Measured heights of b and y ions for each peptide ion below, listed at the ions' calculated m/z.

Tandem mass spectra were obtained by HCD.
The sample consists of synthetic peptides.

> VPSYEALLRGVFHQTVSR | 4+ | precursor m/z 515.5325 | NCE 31
- 175.119 4 = y1
- 197.128 9 = b2
- 262.151 4 = y2
- 295.666 3 = y5(2+)
- 361.219 7 = y3
- 364.196 7 = y6(2+)
- 437.730 4 = y7(2+)
- 462.267 29 = y4
- 487.264 3 = y8(2+)
- 495.288 9 = y13(3+)
- 515.775 5 = y9(2+)
- 538.302 15 = y14(3+)
- 543.801 5 = b10(2+)
- 590.326 25 = y5
- 592.657 38 = y15(3+)
- 593.335 18 = b11(2+)
- 593.826 4 = y10(2+)
- 621.667 100 = y16(3+)
- 650.368 8 = y11(2+)
- 654.018 57 = y17(3+)
- 666.869 1 = b12(2+)
- 706.910 11 = y12(2+)
- 727.385 5 = y6
- 735.399 2 = b13(2+)
- 742.428 33 = y13(2+)
- 799.428 2 = b14(2+)
- 806.950 44 = y14(2+)
- 874.453 3 = y7
- 888.481 24 = y15(2+)
- 931.997 25 = y16(2+)
- 1086.594 2 = b10

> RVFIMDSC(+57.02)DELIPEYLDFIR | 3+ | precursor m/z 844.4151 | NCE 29
- 175.119 3 = y1
- 403.245 2 = b3
- 435.271 5 = y3
- 516.329 7 = b4
- 526.774 34 = y8(2+)
- 550.298 4 = y4
- 562.747 3 = b9(2+)
- 583.316 4 = y9(2+)
- 627.268 10 = b10(2+)
- 647.370 6 = b5
- 663.382 5 = y5
- 683.810 3 = b11(2+)
- 762.397 7 = b6
- 826.446 12 = y6
- 849.429 3 = b7
- 955.488 5 = y7
- 1009.459 5 = b8
- 1052.541 100 = y8
- 1124.486 7 = b9
- 1165.625 6 = y9
- 1253.529 26 = b10
- 1366.613 24 = b11
- 1479.697 12 = b12

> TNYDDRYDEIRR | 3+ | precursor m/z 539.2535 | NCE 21
- 175.119 15 = y1
- 216.098 40 = b2
- 222.656 86 = y3(2+)
- 287.177 100 = y4(2+)
- 494.188 17 = b4
- 504.273 45 = y7(2+)
- 561.786 45 = y8(2+)
- 609.215 22 = b5
- 619.300 18 = y9(2+)
- 700.831 72 = y10(2+)
- 721.321 22 = b11(2+)
- 757.853 7 = y11(2+)
- 1043.406 31 = b8
- 1172.449 23 = b9

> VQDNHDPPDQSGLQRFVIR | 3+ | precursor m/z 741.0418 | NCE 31
- 175.119 5 = y1
- 228.134 4 = b2
- 343.161 1 = b3
- 457.204 1 = b4
- 594.263 4 = b5
- 602.352 17 = y10(2+)
- 659.865 2 = y11(2+)
- 709.290 19 = b6
- 756.918 100 = y13(2+)
- 814.431 6 = y14(2+)
- 882.961 3 = y15(2+)
- 939.982 3 = y16(2+)
- 967.461 1 = b17(2+)
- 997.496 5 = y17(2+)
- 1018.422 2 = b9
- 1024.003 1 = b18(2+)

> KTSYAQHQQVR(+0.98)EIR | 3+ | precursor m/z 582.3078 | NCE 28
- 175.119 11 = y1
- 230.150 7 = b2
- 288.203 34 = y2
- 408.704 9 = b7(2+)
- 417.246 9 = y3
- 465.262 5 = y7(2+)
- 472.733 20 = b8(2+)
- 533.791 11 = y8(2+)
- 536.762 15 = b9(2+)
- 574.331 13 = y4
- 586.296 8 = b10(2+)
- 597.821 3 = y9(2+)
- 633.339 14 = y10(2+)
- 673.399 14 = y5
- 679.341 7 = b6
- 714.871 13 = y11(2+)
- 729.360 10 = b12(2+)
- 758.387 69 = y12(2+)
- 801.458 23 = y6
- 808.911 100 = y13(2+)
- 816.400 15 = b7
- 929.516 16 = y7
- 944.458 2 = b8
- 1066.575 10 = y8
- 1194.634 2 = y9